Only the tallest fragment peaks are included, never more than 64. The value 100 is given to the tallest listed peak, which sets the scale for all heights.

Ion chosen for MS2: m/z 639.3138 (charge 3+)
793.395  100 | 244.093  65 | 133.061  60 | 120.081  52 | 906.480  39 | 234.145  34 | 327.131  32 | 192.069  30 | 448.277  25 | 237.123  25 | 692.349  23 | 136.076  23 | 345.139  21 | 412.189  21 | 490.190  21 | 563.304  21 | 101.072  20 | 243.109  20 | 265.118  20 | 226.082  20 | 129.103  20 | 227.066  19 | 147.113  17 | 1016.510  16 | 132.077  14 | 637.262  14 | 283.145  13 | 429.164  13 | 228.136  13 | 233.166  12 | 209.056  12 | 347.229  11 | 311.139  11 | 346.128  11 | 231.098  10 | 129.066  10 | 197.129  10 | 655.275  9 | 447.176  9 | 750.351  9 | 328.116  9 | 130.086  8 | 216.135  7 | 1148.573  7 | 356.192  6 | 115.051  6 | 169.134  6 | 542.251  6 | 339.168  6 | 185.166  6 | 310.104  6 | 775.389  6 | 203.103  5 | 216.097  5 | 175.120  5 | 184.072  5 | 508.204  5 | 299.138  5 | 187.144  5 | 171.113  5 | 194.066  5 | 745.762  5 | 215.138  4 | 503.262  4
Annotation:
- 101.072: Imm-Q
- 120.081: Imm-F
- 129.103: y1-H2O
- 130.086: y1-NH3
- 136.076: Imm-Y
- 147.113: y1
- 187.144: int. LT-CO
- 197.129: int. LT-H2O
- 203.103: int. TE-CO
- 215.138: int. LT
- 216.097: a2
- 216.135: y2-H2O
- 226.082: b2-H2O
- 227.066: b2-NH3
- 228.136: int. LN
- 231.098: int. TE
- 234.145: y2
- 237.123: int. TY-CO
- 243.109: int. NQ
- 244.093: b2
- 265.118: int. TY
- 283.145: int. YF-CO
- 311.139: int. YF
- 327.131: b3-H2O
- 328.116: b3-NH3
- 345.139: b3
- 347.229: y3
- 356.192: int. LNQ
- 412.189: int. TYF
- 447.176: int. TEDT
- 448.277: y4
- 490.190: b4-H2O
- 503.262: int. FLNQ
- 508.204: b4
- 563.304: y5
- 637.262: b5-H2O
- 655.275: b5
- 692.349: y6
- 750.351: b6-H2O
- 775.389: y7-H2O
- 793.395: y7
- 906.480: y8
- 1148.573: y10
Best candidate: DQTYFLNQLTEDTLSK
Probability: 99%
Mods: none | Formula: C84H130N20O31 | Mass error: -0.8 ppm | Matched intensity: 77% | Cleavages seen: 13 of 15 | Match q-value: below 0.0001 | Protein match: tRNA-specific 2-thiouridylase MnmA (mnmA, O35020) | Organism: Bacillus subtilis

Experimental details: The sample was prepared from Bacillus subtilis subsp. subtilis str. 168. The digestion used trypsin. What were the spectra measured on? Q Exactive.